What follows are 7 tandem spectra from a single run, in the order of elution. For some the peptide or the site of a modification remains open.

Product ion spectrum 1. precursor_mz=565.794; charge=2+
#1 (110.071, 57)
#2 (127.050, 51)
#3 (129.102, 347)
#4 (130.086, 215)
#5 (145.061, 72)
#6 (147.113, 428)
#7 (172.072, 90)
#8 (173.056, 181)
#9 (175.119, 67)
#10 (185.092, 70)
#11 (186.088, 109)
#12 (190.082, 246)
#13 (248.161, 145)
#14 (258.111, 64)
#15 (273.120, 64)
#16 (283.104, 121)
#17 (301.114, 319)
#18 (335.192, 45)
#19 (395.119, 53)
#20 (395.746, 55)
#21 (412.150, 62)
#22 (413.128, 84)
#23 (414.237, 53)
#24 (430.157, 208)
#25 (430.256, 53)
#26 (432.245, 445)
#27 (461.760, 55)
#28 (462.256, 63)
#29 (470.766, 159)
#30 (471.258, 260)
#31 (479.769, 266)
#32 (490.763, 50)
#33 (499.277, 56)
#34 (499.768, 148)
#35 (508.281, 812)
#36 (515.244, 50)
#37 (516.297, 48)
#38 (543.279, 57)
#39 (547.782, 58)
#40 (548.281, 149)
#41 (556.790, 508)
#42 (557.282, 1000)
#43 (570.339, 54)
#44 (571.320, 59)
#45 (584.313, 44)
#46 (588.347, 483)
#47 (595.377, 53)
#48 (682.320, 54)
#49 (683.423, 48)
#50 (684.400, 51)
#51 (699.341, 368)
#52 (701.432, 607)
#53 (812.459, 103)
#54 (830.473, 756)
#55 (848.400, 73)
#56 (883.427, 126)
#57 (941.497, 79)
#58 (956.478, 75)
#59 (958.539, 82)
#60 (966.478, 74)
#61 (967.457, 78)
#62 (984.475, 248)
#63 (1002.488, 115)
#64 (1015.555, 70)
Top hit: N(deam)GQEIRPSTK
Certainty: confident, 99%
Competing matches: none close
Matched peaks: 129.102: y1-H2O, 130.086: y1-NH3, 145.061: a2, 147.113: y1, 173.056: b2, 185.092: int. PS, 186.088: int. GQ, 248.161: y2, 258.111: int. QE, 273.120: a3, 283.104: b3-H2O, 301.114: b3, 335.192: y3, 412.150: b4-H2O, 413.128: b4-NH3, 414.237: y4-H2O, 430.157: b4, 432.245: y4, 470.766: y8-H2O^2+, 471.258: y8-NH3^2+, 479.769: y8^2+, 499.277: y9-H2O^2+, 499.768: y9-NH3^2+, 508.281: y9^2+, 556.790: precursor-H2O^2+, 557.282: precursor-NH3^2+, 570.339: y5-H2O, 571.320: y5-NH3, 588.347: y5, 682.320: b6-NH3, 683.423: y6-H2O, 684.400: y6-NH3, 699.341: b6, 701.432: y6, 812.459: y7-H2O, 830.473: y7, 883.427: b8, 941.497: y8-NH3, 956.478: a9, 958.539: y8, 967.457: b9-NH3, 984.475: b9, 1015.555: y9

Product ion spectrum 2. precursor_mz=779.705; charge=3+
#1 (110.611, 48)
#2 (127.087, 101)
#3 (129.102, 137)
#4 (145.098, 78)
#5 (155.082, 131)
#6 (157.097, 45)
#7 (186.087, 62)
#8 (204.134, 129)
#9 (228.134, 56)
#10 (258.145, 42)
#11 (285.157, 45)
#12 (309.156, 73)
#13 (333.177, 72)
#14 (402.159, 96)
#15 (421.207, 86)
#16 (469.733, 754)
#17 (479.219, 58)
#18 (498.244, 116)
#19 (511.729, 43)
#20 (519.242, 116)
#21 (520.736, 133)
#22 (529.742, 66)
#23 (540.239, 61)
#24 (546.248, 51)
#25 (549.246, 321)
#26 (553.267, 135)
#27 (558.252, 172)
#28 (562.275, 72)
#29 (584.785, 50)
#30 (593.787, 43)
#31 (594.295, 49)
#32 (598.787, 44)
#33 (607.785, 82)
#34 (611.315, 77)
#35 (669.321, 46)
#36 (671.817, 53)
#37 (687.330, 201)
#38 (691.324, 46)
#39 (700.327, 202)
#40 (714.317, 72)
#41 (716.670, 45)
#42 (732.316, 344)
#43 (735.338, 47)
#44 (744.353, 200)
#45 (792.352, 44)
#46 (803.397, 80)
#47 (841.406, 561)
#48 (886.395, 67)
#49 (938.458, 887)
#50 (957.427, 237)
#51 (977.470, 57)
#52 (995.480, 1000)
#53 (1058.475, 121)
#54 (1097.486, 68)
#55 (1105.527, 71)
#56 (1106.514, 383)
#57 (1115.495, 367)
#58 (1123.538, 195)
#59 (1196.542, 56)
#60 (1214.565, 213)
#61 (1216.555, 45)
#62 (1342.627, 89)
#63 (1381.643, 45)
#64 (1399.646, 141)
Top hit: not identified

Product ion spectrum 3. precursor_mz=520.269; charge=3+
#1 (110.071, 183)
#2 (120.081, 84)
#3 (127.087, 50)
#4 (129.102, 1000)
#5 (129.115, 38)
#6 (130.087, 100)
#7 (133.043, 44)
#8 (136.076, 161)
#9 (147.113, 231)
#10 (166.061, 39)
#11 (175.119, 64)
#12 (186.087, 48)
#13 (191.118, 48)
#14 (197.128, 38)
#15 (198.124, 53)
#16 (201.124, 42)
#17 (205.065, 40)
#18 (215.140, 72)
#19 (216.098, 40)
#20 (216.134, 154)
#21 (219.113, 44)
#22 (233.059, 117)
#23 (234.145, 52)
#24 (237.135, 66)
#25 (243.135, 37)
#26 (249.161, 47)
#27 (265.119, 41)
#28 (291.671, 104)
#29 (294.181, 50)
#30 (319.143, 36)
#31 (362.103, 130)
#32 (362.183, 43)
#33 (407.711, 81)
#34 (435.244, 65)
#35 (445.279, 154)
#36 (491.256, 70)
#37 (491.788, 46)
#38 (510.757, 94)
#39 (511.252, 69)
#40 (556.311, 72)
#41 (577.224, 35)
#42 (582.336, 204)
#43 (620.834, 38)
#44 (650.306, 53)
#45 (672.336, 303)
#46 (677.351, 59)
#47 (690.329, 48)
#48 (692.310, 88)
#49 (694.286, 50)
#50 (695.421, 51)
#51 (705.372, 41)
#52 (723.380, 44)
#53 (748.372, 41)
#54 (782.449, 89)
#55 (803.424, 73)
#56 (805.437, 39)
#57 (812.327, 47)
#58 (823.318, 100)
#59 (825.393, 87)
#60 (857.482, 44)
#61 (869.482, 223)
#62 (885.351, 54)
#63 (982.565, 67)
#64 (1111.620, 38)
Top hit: SKCEELSSLHGQLK
Certainty: confident, 99%
Competing matches: none close
Matched peaks: 110.071: immonium H, 129.102: y1-H2O, 130.087: y1-NH3, 147.113: y1, 198.124: b2-H2O, 216.134: b2, 291.671: y5^2+, 319.143: b3, 362.103: int. CEE, 435.244: y8^2+, 445.279: y4, 491.256: y13^3+, 491.788: y9^2+, 556.311: y10^2+, 577.224: b5, 582.336: y5, 620.834: y11^2+, 650.306: b12^2+, 672.336: y12^2+, 695.421: y6, 782.449: y7, 869.482: y8, 982.565: y9, 1111.620: y10

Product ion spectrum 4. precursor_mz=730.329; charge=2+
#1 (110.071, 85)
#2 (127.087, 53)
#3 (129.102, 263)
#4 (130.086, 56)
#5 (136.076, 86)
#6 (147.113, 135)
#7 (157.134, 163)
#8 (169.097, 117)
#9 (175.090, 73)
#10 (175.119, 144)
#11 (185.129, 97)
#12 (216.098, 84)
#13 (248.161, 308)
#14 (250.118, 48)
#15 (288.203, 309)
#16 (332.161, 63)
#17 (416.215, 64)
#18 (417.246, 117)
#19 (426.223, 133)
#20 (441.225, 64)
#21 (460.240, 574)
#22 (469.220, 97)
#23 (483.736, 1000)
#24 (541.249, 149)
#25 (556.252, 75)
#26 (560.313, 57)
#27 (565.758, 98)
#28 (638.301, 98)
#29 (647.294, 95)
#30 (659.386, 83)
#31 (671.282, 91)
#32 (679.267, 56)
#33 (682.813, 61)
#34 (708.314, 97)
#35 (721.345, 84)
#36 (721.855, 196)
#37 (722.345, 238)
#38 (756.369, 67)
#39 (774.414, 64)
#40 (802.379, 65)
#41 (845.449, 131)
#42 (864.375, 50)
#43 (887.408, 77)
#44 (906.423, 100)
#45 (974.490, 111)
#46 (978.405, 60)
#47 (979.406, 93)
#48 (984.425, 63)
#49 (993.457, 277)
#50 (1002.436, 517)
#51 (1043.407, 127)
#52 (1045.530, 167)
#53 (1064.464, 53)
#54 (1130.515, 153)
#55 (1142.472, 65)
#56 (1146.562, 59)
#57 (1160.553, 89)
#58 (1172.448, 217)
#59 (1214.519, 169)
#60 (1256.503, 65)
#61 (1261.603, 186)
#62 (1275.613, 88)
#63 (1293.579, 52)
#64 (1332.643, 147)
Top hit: TNYN(deam)DRYDEIR
Certainty: confident, 98%
Competing matches: none close
Matched peaks: 136.076: immonium Y, 175.119: y1, 216.098: b2, 288.203: y2, 417.246: y3, 426.223: y6^2+, 483.736: y7^2+, 541.249: y8^2+, 1043.407: b8, 1064.464: y8-NH3, 1172.448: b9

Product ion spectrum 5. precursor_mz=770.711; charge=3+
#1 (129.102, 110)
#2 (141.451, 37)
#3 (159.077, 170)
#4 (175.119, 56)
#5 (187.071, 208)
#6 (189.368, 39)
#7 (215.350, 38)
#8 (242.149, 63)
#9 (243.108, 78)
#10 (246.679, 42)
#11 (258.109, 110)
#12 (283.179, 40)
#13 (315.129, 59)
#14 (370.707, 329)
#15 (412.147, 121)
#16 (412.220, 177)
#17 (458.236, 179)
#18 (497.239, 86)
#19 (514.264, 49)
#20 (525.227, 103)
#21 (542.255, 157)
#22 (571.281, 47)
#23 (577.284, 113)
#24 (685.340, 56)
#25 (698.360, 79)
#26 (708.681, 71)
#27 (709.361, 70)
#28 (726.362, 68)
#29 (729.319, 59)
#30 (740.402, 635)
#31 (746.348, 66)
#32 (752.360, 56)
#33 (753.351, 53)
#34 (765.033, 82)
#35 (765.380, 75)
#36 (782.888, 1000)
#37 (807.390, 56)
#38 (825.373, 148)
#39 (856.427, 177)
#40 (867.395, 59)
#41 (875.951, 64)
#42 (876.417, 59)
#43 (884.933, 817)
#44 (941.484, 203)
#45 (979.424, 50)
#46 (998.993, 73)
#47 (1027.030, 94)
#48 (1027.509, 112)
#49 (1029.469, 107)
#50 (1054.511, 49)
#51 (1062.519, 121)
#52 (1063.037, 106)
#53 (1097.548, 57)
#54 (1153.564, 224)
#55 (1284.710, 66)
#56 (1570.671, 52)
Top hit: GEAGNIGFP(ox)GP(ox)KGPSGDPGKPGER
Certainty: leaning, 75%
Competing matches: none close
Matched peaks: 159.077: a2, 175.119: y1, 187.071: b2, 242.149: int. P(ox)K, 243.108: int. AGN, 258.109: b3, 283.179: int. KGP, 315.129: b4, 370.707: y7^2+, 412.147: b5-NH3, 412.220: int. P(ox)GP(ox)K, 458.236: y4, 514.264: a6, 525.227: b6-NH3, 542.255: b6, 577.284: y12^2+, 726.362: y15^2+, 729.319: b8-NH3, 740.402: y7, 746.348: b8, 765.033: precursor-NH3^3+, 782.888: y16^2+, 825.373: b18-H2O^2+, 856.427: y17^2+, 876.417: y18-NH3^2+, 884.933: y18^2+, 941.484: y19^2+, 1029.469: b11, 1062.519: y22^2+, 1153.564: y12

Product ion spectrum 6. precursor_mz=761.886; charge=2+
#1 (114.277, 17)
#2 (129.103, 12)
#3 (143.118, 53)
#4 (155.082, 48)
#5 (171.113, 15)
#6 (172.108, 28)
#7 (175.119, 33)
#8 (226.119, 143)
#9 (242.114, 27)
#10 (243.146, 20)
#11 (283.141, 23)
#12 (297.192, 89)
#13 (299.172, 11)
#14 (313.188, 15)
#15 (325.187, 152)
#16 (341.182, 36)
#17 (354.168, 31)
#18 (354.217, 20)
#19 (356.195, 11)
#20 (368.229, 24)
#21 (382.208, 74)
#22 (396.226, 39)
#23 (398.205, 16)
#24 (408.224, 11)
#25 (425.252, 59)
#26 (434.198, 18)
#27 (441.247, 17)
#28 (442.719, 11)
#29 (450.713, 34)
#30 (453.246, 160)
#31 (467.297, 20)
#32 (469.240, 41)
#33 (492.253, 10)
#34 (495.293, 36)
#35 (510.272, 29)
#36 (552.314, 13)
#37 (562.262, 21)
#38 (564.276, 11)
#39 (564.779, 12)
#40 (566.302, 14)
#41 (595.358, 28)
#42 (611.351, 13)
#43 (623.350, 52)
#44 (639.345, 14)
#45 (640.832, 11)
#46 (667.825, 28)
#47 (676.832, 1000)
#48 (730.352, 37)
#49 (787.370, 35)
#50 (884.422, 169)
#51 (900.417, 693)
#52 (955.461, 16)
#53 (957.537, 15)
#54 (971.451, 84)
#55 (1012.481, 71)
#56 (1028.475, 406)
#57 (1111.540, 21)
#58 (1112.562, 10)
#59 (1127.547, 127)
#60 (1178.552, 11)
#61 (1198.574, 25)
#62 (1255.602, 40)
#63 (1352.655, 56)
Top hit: GIPGAVGAP(ox)GPAGASGDR
Certainty: leaning, 75%
Competing matches: none close
Matched peaks: 143.118: a2, 155.082: int. PG, 171.113: b2, 175.119: y1, 226.119: int. PGA, 242.114: int. GAP(ox), 283.141: int. GPAG, 297.192: a4, 299.172: int. AVGA, 325.187: b4, 341.182: int. VGAP(ox), 368.229: a5, 382.208: int. PGAVG, 396.226: b5, 434.198: y4, 450.713: y10^2+, 453.246: int. PGAVGA, 467.297: a6, 495.293: b6, 552.314: b7, 562.262: y6, 564.276: y13^2+, 564.779: y13^2+ 13C, 595.358: a8, 623.350: b8, 667.825: y16-H2O^2+, 676.832: y16^2+, 730.352: y8, 787.370: y9, 900.417: y10, 971.451: y11, 1028.475: y12, 1127.547: y13, 1198.574: y14, 1255.602: y15, 1352.655: y16

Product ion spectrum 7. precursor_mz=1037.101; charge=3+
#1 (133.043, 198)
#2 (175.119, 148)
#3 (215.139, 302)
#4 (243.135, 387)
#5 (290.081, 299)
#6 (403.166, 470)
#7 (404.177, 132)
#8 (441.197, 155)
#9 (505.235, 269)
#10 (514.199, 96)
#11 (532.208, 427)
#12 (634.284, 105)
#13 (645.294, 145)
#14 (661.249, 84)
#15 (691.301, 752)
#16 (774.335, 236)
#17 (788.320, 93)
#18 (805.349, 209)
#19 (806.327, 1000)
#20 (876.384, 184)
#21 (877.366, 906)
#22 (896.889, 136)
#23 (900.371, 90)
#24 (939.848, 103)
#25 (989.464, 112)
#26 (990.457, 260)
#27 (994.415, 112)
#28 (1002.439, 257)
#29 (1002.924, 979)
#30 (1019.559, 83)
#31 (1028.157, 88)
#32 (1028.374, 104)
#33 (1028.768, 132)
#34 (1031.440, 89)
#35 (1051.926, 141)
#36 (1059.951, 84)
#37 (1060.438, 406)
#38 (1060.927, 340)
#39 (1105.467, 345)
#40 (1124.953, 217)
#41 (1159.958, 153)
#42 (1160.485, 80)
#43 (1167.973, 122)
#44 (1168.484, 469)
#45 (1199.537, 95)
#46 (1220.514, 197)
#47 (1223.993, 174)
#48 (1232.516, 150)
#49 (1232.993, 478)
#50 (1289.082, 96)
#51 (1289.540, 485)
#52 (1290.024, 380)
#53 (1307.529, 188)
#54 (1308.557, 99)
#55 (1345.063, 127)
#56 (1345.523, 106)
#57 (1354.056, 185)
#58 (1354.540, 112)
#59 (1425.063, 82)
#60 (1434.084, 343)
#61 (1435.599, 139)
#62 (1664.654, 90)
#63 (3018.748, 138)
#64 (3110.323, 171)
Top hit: LEC(cam)ELESEDPDKGGNESDDLAN(deam)GETGGDR
Certainty: confident, 99%
Competing matches: none close
Matched peaks: 133.043: immonium C(cam), 175.119: y1, 215.139: a2, 243.135: b2, 290.081: int. EC(cam), 403.166: b3, 505.235: y5, 514.199: b4-H2O, 532.208: b4, 634.284: y6, 645.294: b5, 691.301: y7, 774.335: b6, 788.320: y8-H2O, 806.327: y8, 877.366: y9, 896.889: y18^2+, 990.457: y10, 994.415: y20-NH3^2+, 1002.924: y20^2+, 1051.926: y21-NH3^2+, 1060.438: y21^2+, 1105.467: y11, 1124.953: y22^2+, 1159.958: y23-NH3^2+, 1168.484: y23^2+, 1220.514: y12, 1223.993: y24-H2O^2+, 1232.993: y24^2+, 1289.540: y25^2+, 1307.529: y13, 1345.063: y26-H2O^2+, 1345.523: y26-NH3^2+, 1354.056: y26^2+, 1425.063: y27-H2O^2+, 1434.084: y27^2+, 1664.654: y17

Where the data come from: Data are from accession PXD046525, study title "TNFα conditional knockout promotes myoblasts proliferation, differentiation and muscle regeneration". The material is from Mus musculus. The protein sample was treated with trypsin for digestion. For these measurements the instrument was Orbitrap Exploris 480 and fragmentation was done by HCD.